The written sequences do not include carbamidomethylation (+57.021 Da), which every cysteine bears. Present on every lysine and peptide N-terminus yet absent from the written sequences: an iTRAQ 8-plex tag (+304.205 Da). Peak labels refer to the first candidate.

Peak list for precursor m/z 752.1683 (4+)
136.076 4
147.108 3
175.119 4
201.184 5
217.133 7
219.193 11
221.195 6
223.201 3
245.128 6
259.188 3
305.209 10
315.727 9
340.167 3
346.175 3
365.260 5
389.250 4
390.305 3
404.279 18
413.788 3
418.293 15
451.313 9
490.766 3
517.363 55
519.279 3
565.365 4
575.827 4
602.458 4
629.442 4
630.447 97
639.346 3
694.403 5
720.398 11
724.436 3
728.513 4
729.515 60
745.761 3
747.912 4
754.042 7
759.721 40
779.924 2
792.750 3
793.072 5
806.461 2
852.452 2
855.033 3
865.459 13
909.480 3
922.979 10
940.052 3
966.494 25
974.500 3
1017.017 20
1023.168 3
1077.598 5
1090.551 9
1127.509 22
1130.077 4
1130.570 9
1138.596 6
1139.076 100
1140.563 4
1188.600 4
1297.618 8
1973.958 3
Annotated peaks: no ion series assigned
ID: unassigned

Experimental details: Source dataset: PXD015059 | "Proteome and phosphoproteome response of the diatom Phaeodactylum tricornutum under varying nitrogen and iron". The sample was taken from Phaeodactylum tricornutum. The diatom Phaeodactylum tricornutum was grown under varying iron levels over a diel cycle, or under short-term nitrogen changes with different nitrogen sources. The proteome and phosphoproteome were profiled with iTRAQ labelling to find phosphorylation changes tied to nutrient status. Recorded for this sample: material: cells. The digesting enzyme was trypsin. Data were collected on LTQ Orbitrap Velos.